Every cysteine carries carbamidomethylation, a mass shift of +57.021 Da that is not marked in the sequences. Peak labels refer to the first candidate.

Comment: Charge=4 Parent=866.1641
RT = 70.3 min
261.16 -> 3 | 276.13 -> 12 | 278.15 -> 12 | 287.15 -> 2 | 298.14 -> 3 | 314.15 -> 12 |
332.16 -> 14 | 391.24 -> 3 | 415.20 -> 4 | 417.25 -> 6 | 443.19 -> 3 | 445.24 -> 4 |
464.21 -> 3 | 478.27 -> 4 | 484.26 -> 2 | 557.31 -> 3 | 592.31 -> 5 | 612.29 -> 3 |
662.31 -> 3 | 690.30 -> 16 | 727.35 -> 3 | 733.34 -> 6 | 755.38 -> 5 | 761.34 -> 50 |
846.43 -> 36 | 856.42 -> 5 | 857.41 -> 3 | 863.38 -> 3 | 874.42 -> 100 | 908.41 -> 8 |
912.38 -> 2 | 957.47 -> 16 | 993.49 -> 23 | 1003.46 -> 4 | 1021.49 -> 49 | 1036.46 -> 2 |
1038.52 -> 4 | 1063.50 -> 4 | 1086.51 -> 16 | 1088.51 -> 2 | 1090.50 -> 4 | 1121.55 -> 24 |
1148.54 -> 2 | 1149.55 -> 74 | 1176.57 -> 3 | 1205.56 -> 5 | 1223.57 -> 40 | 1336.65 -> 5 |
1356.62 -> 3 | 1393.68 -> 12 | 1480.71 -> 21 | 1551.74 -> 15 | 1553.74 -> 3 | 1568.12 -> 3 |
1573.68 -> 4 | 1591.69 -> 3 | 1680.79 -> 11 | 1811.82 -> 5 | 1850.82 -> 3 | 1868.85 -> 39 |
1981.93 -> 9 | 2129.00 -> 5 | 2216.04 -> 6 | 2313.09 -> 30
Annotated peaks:
LF internal	261.16
FQ internal	276.13
y2	278.15
b2-NH3	287.15
PEA internal	298.14
PSF-H2O internal	314.15
PSF internal	332.16
y3	391.24
PSFL internal	445.24
b3	464.21
y4	478.27
y5	592.31
y10^2+	612.29
a5	662.31
b5	690.30
a6	733.34
y6	755.38
b6	761.34
a7	846.43
y7	856.42
b7	874.42
y8	957.47
a8	993.49
b8	1021.49
b19^2+	1063.50
y9	1086.51
a9	1121.55
y21-NH3^2+	1148.54
b9	1149.55
y10-H2O	1205.56
y10	1223.57
y11	1336.65
y12	1393.68
b12	1480.71
y14	1551.74
y15	1680.79
y16	1811.82
y17	1868.85
b17	1981.93
y19	2129.00
y20	2216.04
y21	2313.09
Proposed sequence: FRCPEALFQPSFLGMEASGIHETTYNSIMK
Est. probability: 99%
Other contenders: none found
PTMs: only the fixed ones | Formula: C154H233N39O46S3 | Calculated monoisotopic mass: 3460.6254 Da | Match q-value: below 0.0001 | Observed mass: 3460.627 Da

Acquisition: Sample: Schistosoma mansoni. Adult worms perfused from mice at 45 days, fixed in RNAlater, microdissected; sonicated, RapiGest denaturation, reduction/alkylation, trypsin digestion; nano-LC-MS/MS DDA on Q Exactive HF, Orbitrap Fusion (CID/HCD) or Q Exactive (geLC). Sample details: material: esophageal fragment; time: adult, 45 days after mouse infection. Enzyme used for proteolysis: trypsin.